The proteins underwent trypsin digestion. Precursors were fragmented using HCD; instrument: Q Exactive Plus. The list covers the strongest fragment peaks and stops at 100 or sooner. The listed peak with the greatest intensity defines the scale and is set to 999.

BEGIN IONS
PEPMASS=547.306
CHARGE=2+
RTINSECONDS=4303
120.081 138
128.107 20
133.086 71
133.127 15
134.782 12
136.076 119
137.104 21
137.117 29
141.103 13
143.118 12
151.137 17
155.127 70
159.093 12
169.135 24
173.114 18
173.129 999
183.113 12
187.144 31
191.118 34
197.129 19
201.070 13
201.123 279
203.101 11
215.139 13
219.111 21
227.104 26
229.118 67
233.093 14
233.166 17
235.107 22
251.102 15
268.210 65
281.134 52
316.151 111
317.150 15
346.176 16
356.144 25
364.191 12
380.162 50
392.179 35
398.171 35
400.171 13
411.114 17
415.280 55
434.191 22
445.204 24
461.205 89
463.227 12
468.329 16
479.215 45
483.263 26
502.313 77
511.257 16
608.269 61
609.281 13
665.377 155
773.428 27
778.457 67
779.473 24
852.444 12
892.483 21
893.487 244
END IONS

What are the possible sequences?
{"SLDIYSFIK[+8.0142]": "99%"}

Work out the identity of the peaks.
imm. F at 120.081; imm. Y at 136.076; y1-H2O at 137.117; y1 at 155.127; a2 at 173.129; b2-H2O at 183.113; b2 at 201.123; int(LD) at 229.118; int(YS-H2O) at 233.093; int(SF) at 235.107; int(YS) at 251.102; y2 at 268.210; b3 at 316.151; int(YSF-H2O) at 380.162; int(YSF) at 398.171; y3 at 415.280; int(DIYS) at 479.215; y4 at 502.313; int(IYSF) at 511.257; y5 at 665.377; y6 at 778.457; y7 at 893.487

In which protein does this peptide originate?
Translation initiation factor eIF2B subunit gamma (EIF2B3, Q9NR50), residues 260 to 268.

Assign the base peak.
m/z 173.129 = a2; the first 2 residues (SL), charge 1+, minus CO.

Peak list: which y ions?
y1, y2, y3, y4, y5, y6 and y7.